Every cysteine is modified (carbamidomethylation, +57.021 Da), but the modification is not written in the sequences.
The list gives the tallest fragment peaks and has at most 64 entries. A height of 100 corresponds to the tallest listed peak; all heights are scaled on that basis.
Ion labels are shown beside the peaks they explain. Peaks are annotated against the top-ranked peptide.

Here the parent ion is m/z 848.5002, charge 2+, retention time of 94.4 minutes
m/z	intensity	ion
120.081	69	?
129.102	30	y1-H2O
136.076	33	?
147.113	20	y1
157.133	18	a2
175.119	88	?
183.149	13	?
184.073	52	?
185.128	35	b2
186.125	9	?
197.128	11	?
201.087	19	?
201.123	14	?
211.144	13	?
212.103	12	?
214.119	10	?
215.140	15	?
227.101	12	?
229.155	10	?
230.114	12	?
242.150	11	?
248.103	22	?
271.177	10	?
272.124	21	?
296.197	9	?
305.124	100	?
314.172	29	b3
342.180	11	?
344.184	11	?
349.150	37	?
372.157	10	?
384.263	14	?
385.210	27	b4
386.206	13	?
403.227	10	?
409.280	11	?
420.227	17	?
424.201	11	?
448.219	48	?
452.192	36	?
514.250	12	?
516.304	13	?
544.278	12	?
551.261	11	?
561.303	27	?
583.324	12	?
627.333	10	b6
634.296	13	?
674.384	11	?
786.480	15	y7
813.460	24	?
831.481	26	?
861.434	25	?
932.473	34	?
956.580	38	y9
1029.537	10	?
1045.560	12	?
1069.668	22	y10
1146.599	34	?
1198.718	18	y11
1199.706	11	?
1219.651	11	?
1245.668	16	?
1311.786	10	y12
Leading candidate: IAEALELGLADLNLLK
Confidence in the match: likely, 70%
Close rivals: IAEALELGLADLNILK (unlikely, 30%)
I/L variants: identical fragment masses.

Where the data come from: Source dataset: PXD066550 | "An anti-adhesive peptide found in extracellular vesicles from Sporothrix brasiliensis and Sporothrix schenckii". Origin (species): Sporothrix sp. Proteolysis: trypsin. Precursors were fragmented using HCD; instrument: Orbitrap Exploris 480.